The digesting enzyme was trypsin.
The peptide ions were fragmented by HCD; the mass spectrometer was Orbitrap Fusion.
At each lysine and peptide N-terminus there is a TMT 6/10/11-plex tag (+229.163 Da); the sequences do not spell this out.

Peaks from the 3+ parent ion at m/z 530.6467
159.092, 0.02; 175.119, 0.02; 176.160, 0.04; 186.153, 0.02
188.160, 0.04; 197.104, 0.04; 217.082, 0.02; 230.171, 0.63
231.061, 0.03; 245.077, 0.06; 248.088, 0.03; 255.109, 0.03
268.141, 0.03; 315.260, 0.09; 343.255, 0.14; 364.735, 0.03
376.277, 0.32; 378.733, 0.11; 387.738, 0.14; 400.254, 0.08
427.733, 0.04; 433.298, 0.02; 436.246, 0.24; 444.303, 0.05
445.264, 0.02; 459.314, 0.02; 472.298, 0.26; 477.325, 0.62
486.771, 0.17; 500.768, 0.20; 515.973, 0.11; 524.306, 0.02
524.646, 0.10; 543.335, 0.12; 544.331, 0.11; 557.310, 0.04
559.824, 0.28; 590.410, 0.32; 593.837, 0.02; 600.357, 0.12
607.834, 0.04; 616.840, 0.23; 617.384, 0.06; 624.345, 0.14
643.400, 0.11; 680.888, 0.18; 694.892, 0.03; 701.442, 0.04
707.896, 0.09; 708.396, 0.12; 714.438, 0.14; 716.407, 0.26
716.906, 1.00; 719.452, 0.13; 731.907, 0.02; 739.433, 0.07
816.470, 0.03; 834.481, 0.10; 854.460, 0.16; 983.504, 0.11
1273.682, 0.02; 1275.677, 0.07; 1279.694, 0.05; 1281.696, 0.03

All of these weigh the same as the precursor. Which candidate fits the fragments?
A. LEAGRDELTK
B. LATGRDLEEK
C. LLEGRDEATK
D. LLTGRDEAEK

It's A: LEAGRDELTK. Matched b and y ions by option: 17 for A, 5 for B, 6 for C and 4 for D.

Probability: 99%
Assignments: {"230.171": "tag ion", "477.325": "y2", "376.277": "y1", "590.410": "y3", "559.824": "y8++", "472.298": "b2", "436.246": "b6++", "500.768": "b7++", "854.460": "b6-NH3", "624.345": "y9++", "343.255": "b1", "719.452": "y4", "600.357": "b4", "543.335": "b3", "378.733": "b5++", "983.504": "b7-NH3", "834.481": "y5", "524.646": "parent-H2O+++", "315.260": "a1", "739.433": "b5-NH3", "245.077": "int DE", "444.303": "a2", "701.442": "y4-H2O", "557.310": "b8++", "427.733": "b6-NH3++", "607.834": "b9++", "816.470": "y5-H2O", "524.306": "y7++", "459.314": "y2-H2O", "217.082": "int DE-CO"}